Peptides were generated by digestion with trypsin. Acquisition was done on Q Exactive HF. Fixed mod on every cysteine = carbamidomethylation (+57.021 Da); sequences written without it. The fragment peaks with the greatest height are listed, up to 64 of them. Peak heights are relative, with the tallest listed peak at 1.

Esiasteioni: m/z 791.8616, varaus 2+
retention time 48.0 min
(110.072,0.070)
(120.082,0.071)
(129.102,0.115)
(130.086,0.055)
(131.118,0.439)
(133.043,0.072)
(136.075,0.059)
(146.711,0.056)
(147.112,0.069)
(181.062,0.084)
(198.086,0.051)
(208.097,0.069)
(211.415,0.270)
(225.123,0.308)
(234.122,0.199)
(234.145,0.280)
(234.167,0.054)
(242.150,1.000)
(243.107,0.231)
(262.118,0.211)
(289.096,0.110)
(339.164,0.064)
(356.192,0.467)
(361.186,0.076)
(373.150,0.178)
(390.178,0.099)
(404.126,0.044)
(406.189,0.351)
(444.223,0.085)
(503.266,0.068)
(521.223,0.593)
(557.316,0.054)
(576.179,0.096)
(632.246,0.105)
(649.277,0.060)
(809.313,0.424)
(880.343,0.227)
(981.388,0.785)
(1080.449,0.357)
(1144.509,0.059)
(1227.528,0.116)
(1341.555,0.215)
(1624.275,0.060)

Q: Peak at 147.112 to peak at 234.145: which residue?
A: For a gap of 87.033, the match is serine (S), with residue mass 87.032.

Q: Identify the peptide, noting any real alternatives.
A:
#1 IQNFVTACQN[Deamidated]GDSK: 0.99

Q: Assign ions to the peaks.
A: 120.08 [immonium F], 129.10 [y1-H2O], 130.09 [y1-NH3], 133.04 [immonium C(cam)], 147.11 [y1], 225.12 [b2-NH3], 234.12 [int. NF-CO], 234.15 [y2], 242.15 [b2], 243.11 [int. QN], 262.12 [int. NF], 289.10 [int. CQ], 339.16 [b3-NH3], 356.19 [b3], 361.19 [int. NFV], 390.18 [int. QNF], 404.13 [int. CQN[Deamidated]], 406.19 [y4], 503.27 [b4], 521.22 [y5], 632.25 [y6-NH3], 649.28 [y6], 809.31 [y7], 880.34 [y8], 981.39 [y9], 1080.45 [y10], 1227.53 [y11], 1341.56 [y12]